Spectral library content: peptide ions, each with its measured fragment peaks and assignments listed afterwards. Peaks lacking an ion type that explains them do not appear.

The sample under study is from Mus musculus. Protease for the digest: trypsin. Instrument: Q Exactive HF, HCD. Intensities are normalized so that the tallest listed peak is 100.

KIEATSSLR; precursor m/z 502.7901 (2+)
74.061 9 Imm-T
84.081 94 Imm-K-NH3
86.097 17 Imm-L/I
101.108 13 a1
158.093 3 y1-NH3
173.129 7 SL-CO internal
175.119 13 y1
201.121 2 SL internal
213.122 3 b4-NH3²⁺
214.191 6 a2
215.141 2 IE-CO internal
224.176 7 b2-H2O
225.159 4 b2-NH3
242.186 9 b2
243.134 3 IE internal
271.177 2 y2-NH3
353.219 4 b3-H2O
371.233 4 b3
407.222 2 b8-NH3²⁺
462.267 8 y4
493.781 5 precursor-H2O²⁺
494.279 17 precursor-NH3²⁺
563.314 15 y5
634.351 32 y6
745.385 5 y7-H2O
746.372 2 y7-NH3
763.394 100 y7
876.480 37 y8
Estimated confidence: 0.99

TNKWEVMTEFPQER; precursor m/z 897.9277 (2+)
175.119 40 y1
216.097 17 b2
226.118 23 PQ internal
243.146 8 NK internal
304.162 10 y2
326.182 7 b3-H2O
327.167 16 b3-NH3
344.192 22 b3
415.200 9 WEV internal
512.250 21 y4-NH3
529.272 41 y4
530.272 46 b4
543.291 8 KWEV internal
659.313 24 b5
676.340 37 y5
758.387 13 b6
790.383 18 y12²⁺
805.383 21 y6
906.430 56 y7
1037.470 92 y8
1136.540 80 y9
1248.579 10 b10-H2O
1265.583 100 y10
1451.660 83 y11
Estimated confidence: 0.99

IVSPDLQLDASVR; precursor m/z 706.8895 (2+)
157.097 10 SP-CO internal
175.119 12 y1
185.092 11 SP internal
185.165 100 a2
187.108 9 VS internal
201.123 3 DL-CO internal
213.087 27 PD internal
213.160 63 b2
229.116 2 DL internal
242.149 5 LQ internal
274.187 3 y2
282.108 8 SPD-H2O internal
282.179 2 b3-H2O
300.119 33 SPD internal
300.190 19 b3
326.170 11 PDL internal
357.174 3 DLQ internal
361.218 7 y3
413.202 12 SPDL internal
432.255 38 y4
454.230 11 PDLQ internal
547.284 34 y5
557.298 58 y10²⁺
591.811 6 y11-H2O²⁺
592.305 4 y11-NH3²⁺
600.813 34 y11²⁺
641.347 2 y12-H2O²⁺
660.367 53 y6
770.416 3 y7-H2O
771.399 6 y7-NH3
788.425 59 y7
901.509 44 y8
999.501 4 y9-NH3
1016.536 33 y9
1113.589 78 y10
1183.587 4 y11-NH3
1200.620 90 y11
1299.698 4 y12
Estimated confidence: 0.99

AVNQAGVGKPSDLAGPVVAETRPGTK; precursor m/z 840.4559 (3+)
186.123 18 GK internal
197.128 16 PV internal
226.156 7 KP internal
243.109 28 NQ internal
254.149 15 GPV internal
285.155 17 b3
300.119 6 PSD internal
314.145 8 NQA internal
396.188 6 b4-NH3
402.233 16 y4
413.210 14 b4
430.234 11 y8²⁺
467.224 9 b5-NH3
479.768 15 y9²⁺
484.248 29 b5
524.251 7 b6-NH3
541.272 7 b6
577.829 34 y11²⁺
606.343 32 y12²⁺
623.316 12 b7-NH3
640.337 16 b7
641.856 11 y13²⁺
659.385 32 y6
683.360 6 b15²⁺
697.367 7 b8
698.395 8 y14²⁺
772.414 7 b17-H2O²⁺
788.430 42 y7
825.446 19 b9
834.768 8 precursor-NH3³⁺
847.953 23 y17²⁺
859.463 100 y8
922.500 6 b10
940.515 21 y19²⁺
958.531 85 y9
990.039 6 y20²⁺
1018.557 28 y21²⁺
1054.083 24 y22²⁺
1057.597 18 y10
1118.104 7 y23²⁺
1124.560 12 b12
1154.656 39 y11
1211.667 50 y12
1237.647 6 b13
1282.705 21 y13
1308.695 24 b14
1365.706 25 b15
1561.847 6 b17
1597.843 6 y16
Estimated confidence: 0.99

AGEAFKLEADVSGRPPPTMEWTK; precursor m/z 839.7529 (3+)
201.086 26 EA internal
219.112 7 AF internal
230.113 7 a3
230.150 16 y2-H2O
248.160 67 y2
258.108 72 b3
276.170 34 FK internal
329.145 62 b4
405.174 8 GEAF internal
434.238 47 y3
448.218 29 a5
458.204 12 b5-H2O
476.213 32 b5
495.246 7 y8²⁺
543.768 10 y9²⁺
563.279 6 y4
586.293 9 b6-H2O
604.303 16 b6
699.382 9 b7-H2O
716.362 46 b14²⁺
717.389 54 b7
743.379 74 y13²⁺
754.047 8 y20³⁺
754.388 15 y20³⁺ iso1
800.894 10 y14²⁺
816.075 9 y22³⁺
818.439 8 a8
828.422 24 b8-H2O
833.748 14 precursor-H2O³⁺
836.406 30 y15²⁺
846.433 22 b8
892.426 14 y7
900.930 54 y16²⁺
912.457 8 b18²⁺
917.468 9 b9
948.480 7 y17-H2O²⁺
957.476 100 y17²⁺
977.987 12 b19²⁺
989.477 12 y8
1013.022 11 y18-NH3²⁺
1014.493 7 b10-H2O
1021.522 72 y18²⁺
1032.502 44 b10
1042.507 44 b20²⁺
1068.519 7 y9-H2O
1086.526 77 y9
1095.060 27 y19²⁺
1095.561 44 y19²⁺ iso1
1103.577 7 a11
1104.574 8 a11 iso1
1121.550 8 y20-H2O²⁺
1130.572 12 y20²⁺
1131.551 18 b11
1135.547 15 b21²⁺
1186.088 6 b22²⁺
1186.587 10 y21-NH3²⁺
1386.695 10 y12
1431.711 22 b14
1485.727 8 y13
1608.811 8 b16-NH3
Estimated confidence: 0.99